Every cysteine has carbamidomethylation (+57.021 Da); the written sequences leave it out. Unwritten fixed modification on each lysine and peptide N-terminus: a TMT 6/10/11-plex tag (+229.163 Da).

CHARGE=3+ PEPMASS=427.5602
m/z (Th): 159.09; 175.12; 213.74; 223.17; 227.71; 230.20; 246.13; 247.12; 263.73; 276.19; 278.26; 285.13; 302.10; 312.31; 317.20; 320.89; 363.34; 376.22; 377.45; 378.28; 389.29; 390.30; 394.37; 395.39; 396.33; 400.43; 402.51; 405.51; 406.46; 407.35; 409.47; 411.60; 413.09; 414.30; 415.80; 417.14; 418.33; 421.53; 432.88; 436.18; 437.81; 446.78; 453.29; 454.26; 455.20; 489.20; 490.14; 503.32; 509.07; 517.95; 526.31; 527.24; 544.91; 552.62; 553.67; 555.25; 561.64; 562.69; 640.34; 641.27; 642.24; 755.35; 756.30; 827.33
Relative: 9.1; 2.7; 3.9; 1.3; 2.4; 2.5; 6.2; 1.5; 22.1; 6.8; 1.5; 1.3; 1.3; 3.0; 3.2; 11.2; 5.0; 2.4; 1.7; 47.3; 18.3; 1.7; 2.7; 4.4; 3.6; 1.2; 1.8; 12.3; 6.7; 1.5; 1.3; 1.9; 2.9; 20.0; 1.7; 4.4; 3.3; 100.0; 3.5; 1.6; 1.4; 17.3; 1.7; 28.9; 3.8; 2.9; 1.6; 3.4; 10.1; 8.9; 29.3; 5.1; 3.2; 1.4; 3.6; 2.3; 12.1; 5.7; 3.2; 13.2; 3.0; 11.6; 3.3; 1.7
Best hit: SHWDHITR
Est. probability: 99%
Mods: only the fixed ones
Monoisotopic mass: 1279.6625 Da
Backbone bonds with an ion: 7 of 7
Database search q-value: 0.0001
From protein: Enoyl-CoA hydratase, mitochondrial (Echs1, P14604)
Species: Rattus norvegicus
Observed mass: 1279.659 Da
Specificity: one end was not made by the enzyme
Fragment annotation: 421.53 (parent-H2O+++), 378.28 (b4++), 526.31 (y4), 454.26 (b2), 263.73 (y4++), 414.30 (y6++), 389.29 (y3), 446.78 (b5++), 641.27 (y5), 755.35 (b4), 320.89 (b3++), 159.09 (immonium W), 276.19 (y2), 527.24 (y4 iso1), 455.20 (b2 iso1), 503.32 (b6++), 756.30 (b4 iso1), 640.34 (b3), 317.20 (b1), 642.24 (y5 iso1), 175.12 (y1), 227.71 (b2++), 390.30 (y3 iso1)

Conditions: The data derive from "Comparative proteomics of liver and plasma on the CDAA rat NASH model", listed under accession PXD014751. This one is from Rattus norvegicus. Recorded for this sample: strain: Han Wistar (RjHan:WI); time: 12 weeks on diet; diet: CDAA and CSAA animals mixed in one TMT plex. Proteolysis: trypsin. Acquired on Orbitrap Fusion Lumos with CID. Fragment tolerance: 0.5 m/z.